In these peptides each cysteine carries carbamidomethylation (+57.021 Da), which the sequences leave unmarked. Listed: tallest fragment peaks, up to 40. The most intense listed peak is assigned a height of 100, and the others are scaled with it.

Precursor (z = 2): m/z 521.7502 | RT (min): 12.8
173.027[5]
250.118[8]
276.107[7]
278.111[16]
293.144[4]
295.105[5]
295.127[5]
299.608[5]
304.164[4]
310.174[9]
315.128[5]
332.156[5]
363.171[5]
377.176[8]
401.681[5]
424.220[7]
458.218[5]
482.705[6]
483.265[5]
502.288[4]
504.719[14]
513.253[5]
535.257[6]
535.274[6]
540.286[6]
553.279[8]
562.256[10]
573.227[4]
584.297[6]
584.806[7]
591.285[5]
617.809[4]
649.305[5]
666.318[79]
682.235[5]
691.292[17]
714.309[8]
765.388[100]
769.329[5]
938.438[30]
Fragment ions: y2 at 310.174, y4 at 535.274, y5 at 666.318, y6 at 765.388, b2 at 278.111, b3 at 377.176, y2-NH3 at 293.144, y5-NH3 at 649.305, a2 at 250.118
Top hit: NYVMQPYK
Probability correct: 75%
Precursor neutral mass: 1041.486 Da

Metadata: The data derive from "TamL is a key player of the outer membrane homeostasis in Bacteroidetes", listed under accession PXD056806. The sample derives from Flavobacterium johnsoniae. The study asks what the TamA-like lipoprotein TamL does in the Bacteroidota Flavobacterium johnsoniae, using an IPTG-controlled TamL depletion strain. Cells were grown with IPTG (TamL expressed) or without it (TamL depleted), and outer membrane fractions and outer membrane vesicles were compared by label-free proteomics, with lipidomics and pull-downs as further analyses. Sample details: medium: CYE medium. The digest was prepared with trypsin. Spectra from timsTOF Pro.